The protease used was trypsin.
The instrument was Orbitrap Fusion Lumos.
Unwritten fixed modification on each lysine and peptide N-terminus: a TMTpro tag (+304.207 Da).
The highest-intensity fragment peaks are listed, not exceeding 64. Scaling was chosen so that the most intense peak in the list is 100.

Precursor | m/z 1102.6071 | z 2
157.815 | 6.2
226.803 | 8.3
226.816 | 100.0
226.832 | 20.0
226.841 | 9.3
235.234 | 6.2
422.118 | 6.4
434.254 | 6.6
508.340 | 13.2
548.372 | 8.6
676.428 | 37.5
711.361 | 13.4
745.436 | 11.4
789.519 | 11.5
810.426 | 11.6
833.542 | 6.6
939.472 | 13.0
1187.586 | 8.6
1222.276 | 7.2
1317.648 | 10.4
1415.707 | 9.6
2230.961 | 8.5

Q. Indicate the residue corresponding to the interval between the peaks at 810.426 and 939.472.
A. That is a gap of 129.046, so it matches glutamate (E) (residue mass 129.043).

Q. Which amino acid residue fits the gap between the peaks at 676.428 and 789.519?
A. The separation is 113.091, consistent with leucine or isoleucine (L/I) at residue mass 113.084.

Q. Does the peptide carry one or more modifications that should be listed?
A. No, none to report.

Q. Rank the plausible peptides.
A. ENYVEFTEVLPAGK (prob. 99%)

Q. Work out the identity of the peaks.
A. 434.254 is b1, 508.340 is y2, 676.428 is y4, 711.361 is b3, 789.519 is y5, 810.426 is b4, 939.472 is b5, 1187.586 is b7, 1415.707 is b9

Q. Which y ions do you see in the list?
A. y2, y4 and y5.

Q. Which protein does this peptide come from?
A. Signal peptidase I (lepB, Q6MPK1), residues 157 to 170.

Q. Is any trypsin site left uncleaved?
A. There are none.